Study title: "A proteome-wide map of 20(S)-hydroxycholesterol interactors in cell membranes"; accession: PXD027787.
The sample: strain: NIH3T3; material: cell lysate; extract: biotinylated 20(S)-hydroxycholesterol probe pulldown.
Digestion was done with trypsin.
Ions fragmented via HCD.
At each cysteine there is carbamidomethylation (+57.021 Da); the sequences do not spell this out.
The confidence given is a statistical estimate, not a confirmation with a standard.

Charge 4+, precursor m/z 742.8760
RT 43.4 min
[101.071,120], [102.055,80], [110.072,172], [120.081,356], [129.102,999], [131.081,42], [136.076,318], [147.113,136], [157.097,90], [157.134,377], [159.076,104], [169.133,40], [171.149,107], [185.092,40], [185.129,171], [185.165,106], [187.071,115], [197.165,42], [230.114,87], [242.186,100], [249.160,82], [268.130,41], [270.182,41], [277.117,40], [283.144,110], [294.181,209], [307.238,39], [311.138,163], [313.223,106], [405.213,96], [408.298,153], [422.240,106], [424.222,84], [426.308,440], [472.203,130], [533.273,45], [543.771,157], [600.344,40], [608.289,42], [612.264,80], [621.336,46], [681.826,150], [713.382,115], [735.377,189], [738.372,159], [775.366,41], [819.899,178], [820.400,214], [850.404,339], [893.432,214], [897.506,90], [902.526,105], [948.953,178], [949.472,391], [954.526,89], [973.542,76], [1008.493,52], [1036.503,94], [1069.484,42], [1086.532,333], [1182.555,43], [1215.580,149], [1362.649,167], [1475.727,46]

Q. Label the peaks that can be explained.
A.
147.113: y1+ +K
294.181: y2+ +F
422.240: y3+ +Q
621.336: y5+ +AQ
735.377: y6+ +N
850.404: y7+ +D
949.472: y8+ +V
1086.532: y9+ +H
543.771: y9++
1215.580: y10+ +E
608.289: y10++
1362.649: y11+ +F
681.826: y11++
1475.727: y12+ +L
738.372: y12++
819.899: y13++ +Y
893.432: y14++ +F
1036.503: y17++ +GTQ
185.129: b2+ +AL
313.223: b3+ +K
426.308: b4+ +L
897.506: b9+
954.526: b10+ +G
129.102: y1-H2O+
405.213: y3-NH3+
533.273: y4-NH3+
948.953: y15-NH3++
408.298: b4-H2O+
157.134: a2+
131.081: int. TG-CO
157.097: int. PS-CO
159.076: int. TG
185.092: int. PS
187.071: int. GE
230.114: int. TQ
242.186: int. LK
277.117: int. FE
283.144: int. FY-CO
311.138: int. FY
424.222: int. FYL
472.203: int. PSTGE
101.071: imm(Q)
102.055: imm(E)
110.072: imm(H)
120.081: imm(F)
136.076: imm(Y)
820.400: y13++ isotope

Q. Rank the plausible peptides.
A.
1. ALKLPSTGEGTQFYLFEHVDNAQQFK, 99%

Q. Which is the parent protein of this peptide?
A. Heme oxygenase 2 (Hmox2, O70252), residues 173 to 198.

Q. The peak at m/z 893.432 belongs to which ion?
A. What appears at m/z 893.432 is y14++, namely the last 14 residues (FYLFEHVDNAQQFK), charge 2+.